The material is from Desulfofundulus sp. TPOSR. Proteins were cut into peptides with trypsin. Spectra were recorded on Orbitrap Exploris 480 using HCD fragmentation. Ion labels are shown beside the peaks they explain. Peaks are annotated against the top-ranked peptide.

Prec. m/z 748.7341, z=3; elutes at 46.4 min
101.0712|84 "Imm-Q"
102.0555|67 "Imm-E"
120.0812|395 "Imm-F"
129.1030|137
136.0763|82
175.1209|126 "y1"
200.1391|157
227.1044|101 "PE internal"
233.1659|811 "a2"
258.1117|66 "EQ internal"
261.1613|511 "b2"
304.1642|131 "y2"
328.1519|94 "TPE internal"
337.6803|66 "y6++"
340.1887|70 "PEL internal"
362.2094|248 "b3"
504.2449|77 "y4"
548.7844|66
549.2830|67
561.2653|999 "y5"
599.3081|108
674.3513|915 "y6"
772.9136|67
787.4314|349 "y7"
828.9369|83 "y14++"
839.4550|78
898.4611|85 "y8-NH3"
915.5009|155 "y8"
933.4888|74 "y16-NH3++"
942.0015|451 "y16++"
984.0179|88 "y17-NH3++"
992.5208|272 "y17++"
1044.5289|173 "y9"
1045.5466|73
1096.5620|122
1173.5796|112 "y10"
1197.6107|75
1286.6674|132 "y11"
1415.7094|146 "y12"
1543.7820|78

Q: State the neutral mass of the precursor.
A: 2243.180 Da. Working: subtract the proton mass 1.00728 from the m/z, then multiply by 3.

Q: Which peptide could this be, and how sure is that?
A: FITPELKELEEQILGAEER 99%

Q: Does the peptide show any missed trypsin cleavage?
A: Missed sites: 1, after K7.

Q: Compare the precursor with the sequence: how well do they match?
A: The deviation from the calculated m/z of 748.7301 is +5.3 ppm.

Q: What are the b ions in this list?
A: b2 and b3.